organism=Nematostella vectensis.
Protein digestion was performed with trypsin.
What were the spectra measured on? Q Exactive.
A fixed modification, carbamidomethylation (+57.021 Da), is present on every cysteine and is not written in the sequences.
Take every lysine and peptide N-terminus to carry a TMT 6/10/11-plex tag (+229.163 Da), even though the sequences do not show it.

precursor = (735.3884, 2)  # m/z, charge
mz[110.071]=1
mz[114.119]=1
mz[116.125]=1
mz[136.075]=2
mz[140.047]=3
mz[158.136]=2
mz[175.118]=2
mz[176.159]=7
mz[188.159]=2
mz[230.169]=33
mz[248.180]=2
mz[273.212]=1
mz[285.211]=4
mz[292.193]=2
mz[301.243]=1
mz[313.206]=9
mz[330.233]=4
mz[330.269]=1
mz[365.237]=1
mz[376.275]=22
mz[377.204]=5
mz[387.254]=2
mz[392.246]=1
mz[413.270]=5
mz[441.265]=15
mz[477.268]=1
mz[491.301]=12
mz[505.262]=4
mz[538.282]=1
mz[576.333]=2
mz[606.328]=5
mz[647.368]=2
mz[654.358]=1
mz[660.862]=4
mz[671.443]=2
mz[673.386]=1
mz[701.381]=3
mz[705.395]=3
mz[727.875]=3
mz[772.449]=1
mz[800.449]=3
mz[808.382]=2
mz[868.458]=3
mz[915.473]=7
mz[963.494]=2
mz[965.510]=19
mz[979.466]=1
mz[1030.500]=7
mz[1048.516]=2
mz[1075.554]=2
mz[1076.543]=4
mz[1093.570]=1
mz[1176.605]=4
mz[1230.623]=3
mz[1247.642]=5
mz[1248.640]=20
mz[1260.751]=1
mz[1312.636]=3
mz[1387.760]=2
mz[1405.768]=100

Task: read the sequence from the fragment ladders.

The precursor, m/z 735.3884 with charge state 2+, has neutral mass 1468.762 Da.

Beginning at water plus a proton (19.018), read the y ions from the C-terminus:
y1 376.275: +357.257 = K(+229.16)
y2 491.301: +115.026 = D
y3 606.328: +115.027 = D
y4 705.395: +99.067 = V
y5 868.458: +163.063 = Y
y6 965.510: +97.052 = P
y7 1093.570: +128.060 = Q
Delta (MH+ - last y): 376.20 = M(+15.99) with the terminal +229.16

b series, N-terminal residue first, counted from a proton (1.007):
b1 377.204: +376.197 = M(+15.99) with the terminal +229.16
b2 505.262: +128.058 = Q
b 979.466: +474.204 = a gap that this step does not resolve
Interval from the last b ion to the full peptide (MH+ less H2O): 472.29 = possibly D + K(+229.16) (order not shown)

M(ox)QPYVDDK, calculated mass 1468.764 Da, is the peptide that was matched.

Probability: 99%
Annotation: 136.08 (Imm-Y), 230.17 (whole tag), 376.28 (y1), 377.20 (b1), 441.27 (b2-CH4SO), 477.27 (a2), 491.30 (y2), 505.26 (b2), 538.28 (y7-H2O++), 606.33 (y3), 701.38 (b4-CH4SO), 705.40 (y4), 800.45 (b5-CH4SO), 868.46 (y5), 915.47 (b6-CH4SO), 965.51 (y6), 979.47 (b6), 1030.50 (b7-CH4SO), 1075.55 (y7-H2O), 1076.54 (y7-NH3), 1093.57 (y7)